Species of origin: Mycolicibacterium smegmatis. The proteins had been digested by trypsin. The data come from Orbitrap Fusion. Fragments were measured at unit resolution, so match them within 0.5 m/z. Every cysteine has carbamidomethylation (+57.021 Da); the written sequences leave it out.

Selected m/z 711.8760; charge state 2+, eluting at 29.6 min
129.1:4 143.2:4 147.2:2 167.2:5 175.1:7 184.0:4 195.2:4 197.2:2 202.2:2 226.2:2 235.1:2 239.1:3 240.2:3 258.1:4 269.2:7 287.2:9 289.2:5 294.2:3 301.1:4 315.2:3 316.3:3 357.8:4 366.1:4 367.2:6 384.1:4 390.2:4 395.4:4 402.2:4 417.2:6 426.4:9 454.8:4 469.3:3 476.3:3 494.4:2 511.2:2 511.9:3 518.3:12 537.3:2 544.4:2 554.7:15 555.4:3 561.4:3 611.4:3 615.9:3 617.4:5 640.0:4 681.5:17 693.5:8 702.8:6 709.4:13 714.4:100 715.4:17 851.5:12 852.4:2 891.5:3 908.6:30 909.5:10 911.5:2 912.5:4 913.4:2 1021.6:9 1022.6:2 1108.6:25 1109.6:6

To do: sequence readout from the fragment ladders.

Neutral precursor mass: 1421.737 Da, from m/z 711.8760 at charge 2+.

Beginning at water plus a proton (19.018), read the y ions from the C-terminus:
y1 175.1: +156.1 = R
y ion 289.2: +114.1 = possibly N, or G + G
y ion 390.2: +101.0 = T
y ion 518.3: +128.1 = a gap consistent with K/Q, or A + G
y ion 617.4: +99.1 = V
y ion 714.4: +97.0 = P
y ion 851.5: +137.1 = H
y ion 908.6: +57.1 = G
y ion 1021.6: +113.0 = L/I
y ion 1108.6: +87.0 = S
Delta (MH+ - last y): 314.1 = a gap consistent with K/Q + W

Take a proton (1.007) as the start and read the b series from the N-terminus:
b ion 202.2: +201.2 = a gap consistent with N + S
b ion 315.2: +113.0 = L/I
b ion 402.2: +87.0 = S
b ion 709.4: +307.2 = a gap consistent with C(+57.02) + F, or C(+57.02) + M(+15.99)

Result: [gap 201.2]LSLGHPV[gap 128.1]T[gap 114.1]R, incomplete where a mass is shown. L stands for leucine or isoleucine, which have the same mass.

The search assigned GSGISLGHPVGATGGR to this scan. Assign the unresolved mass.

GSG accounts for the 201.2 gap (calc. 201.075).
GA accounts for the 128.1 gap (calc. 128.059).
GG accounts for the 114.1 gap (calc. 114.043).
The whole peptide comes to 1421.738 Da, against 1421.737 measured.

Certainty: very high
Interpreted peaks: 175.1 y(1) +R, 289.2 y(3) +GG, 390.2 y(4) +T, 518.3 y(6) +GA, 617.4 y(7) +V, 714.4 y(8) +P, 357.8 y(8)²⁺, 851.5 y(9) +H, 426.4 y(9)²⁺, 908.6 y(10) +G, 454.8 y(10)²⁺, 1021.6 y(11) +L, 1108.6 y(12) +S, 554.7 y(12)²⁺, 611.4 y(13)²⁺ +I, 640.0 y(14)²⁺ +G, 202.2 b(3) +GSG, 315.2 b(4) +I, 402.2 b(5) +S, 709.4 b(8) +LGH, 891.5 y(10)-NH3, 384.1 b(5)-H2O, 287.2 a(4), 544.4 a(7), 681.5 a(8), 715.4 y(8) M+1, 852.4 y(9) M+1, 909.5 y(10) M+1, 1022.6 y(11) M+1, 1109.6 y(12) M+1